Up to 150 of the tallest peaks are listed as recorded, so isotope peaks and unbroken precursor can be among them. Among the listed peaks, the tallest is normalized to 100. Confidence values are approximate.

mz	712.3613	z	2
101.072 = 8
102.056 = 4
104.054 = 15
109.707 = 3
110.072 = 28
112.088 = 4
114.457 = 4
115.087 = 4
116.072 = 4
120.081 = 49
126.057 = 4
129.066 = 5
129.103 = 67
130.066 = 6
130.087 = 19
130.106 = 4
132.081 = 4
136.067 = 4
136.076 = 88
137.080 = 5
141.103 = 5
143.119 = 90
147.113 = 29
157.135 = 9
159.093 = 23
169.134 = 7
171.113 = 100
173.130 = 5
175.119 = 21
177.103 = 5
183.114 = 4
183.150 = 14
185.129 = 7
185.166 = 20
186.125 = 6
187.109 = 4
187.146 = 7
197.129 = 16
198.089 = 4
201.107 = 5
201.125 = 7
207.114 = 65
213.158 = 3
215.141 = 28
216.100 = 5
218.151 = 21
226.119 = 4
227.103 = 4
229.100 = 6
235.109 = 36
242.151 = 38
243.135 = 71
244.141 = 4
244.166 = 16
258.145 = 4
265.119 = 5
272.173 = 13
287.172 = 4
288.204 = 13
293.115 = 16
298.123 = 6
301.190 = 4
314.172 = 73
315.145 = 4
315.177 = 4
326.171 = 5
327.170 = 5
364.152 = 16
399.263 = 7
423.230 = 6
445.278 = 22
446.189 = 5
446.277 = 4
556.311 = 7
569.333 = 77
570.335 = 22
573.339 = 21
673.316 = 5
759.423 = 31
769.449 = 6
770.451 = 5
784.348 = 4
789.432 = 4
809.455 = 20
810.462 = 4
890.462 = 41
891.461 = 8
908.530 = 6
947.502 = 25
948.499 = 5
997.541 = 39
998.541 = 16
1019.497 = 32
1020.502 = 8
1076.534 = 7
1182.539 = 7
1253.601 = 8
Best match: AVAYQ[+0.9840]MWQNLAK
Confidence in the match: 0.99
Modifications: deamidation on Q5
Calculated mass: 1422.6966 Da
From protein: Marginal zone B- and B1-cell-specific protein (MZB1, Q8WU39)
Residues: 55-66
Protein's organism: Homo sapiens
Precursor neutral mass: 1422.708 Da
Order taken from the database: A1-V2, N9-L10
Peak assignments: imm(Q) = 101.072 | imm(M) = 104.054 | y1-H2O+ = 129.103 | y1-NH3+ = 130.087 | y1-H2O+ M+1 = 130.106 | imm(Y) = 136.076 | imm(Y) M+1 = 137.080 | a2+ = 143.119 | y1+ = 147.113 | imm(W) = 159.093 | b2+ = 171.113 | y2-NH3+ = 201.125 | y2+ = 218.151 | b3+ = 242.151 | int AYQ[+0.9840] = 364.152 | y4+ = 445.278 | int MWQ = 446.189 | y5-NH3+ = 556.311 | y5+ = 573.339 | y6+ = 759.423 | y7+ = 890.462 | y7+ M+1 = 891.461 | y8+ = 1019.497 | y8+ M+1 = 1020.502 | y10+ = 1253.601

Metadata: Source species: Homo sapiens. Sample details: material: colon mucosa biopsy (sigmoid); clinical group: ulcerative colitis (non-inflamed tissue); method: nanoLC C18, Q Exactive Plus, positive DDA, label-free. Digestion: trypsin. Frag. method: HCD.